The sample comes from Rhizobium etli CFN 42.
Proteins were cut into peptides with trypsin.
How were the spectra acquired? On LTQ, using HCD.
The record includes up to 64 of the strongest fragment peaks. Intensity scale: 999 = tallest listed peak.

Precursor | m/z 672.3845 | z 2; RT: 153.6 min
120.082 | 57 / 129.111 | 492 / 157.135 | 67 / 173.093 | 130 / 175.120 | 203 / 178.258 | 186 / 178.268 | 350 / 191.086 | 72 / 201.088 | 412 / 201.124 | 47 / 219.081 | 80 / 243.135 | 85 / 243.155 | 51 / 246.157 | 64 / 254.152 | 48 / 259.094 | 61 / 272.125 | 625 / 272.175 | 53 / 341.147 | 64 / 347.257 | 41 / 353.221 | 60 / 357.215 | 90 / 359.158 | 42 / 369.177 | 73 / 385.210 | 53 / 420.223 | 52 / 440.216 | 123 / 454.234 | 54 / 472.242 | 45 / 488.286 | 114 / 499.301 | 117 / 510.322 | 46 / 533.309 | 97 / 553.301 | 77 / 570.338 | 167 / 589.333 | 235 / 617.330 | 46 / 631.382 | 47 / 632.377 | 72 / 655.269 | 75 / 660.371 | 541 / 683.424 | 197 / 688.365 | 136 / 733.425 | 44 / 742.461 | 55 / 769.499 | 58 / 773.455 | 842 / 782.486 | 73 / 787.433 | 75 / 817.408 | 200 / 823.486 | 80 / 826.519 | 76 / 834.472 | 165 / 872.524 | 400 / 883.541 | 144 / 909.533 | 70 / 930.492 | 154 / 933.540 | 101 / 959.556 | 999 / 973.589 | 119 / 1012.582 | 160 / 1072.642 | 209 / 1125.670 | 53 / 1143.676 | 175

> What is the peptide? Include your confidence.
AEALSVLATALER
Assignment confidence: high

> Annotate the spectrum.
173.093: a2
175.120: y1
201.088: b2
201.124: int LS
243.135: int LE
272.125: b3
357.215: a4
385.210: b4
454.234: b5-H2O
472.242: b5
488.286: y4
553.301: b6-H2O
589.333: y5
660.371: y6
773.455: y7
872.524: y8
959.556: y9
1072.642: y10
1125.670: y11-H2O
1143.676: y11

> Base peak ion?
The signal at m/z 959.556 corresponds to y9, namely the last 9 residues (SVLATALER), charge 1+.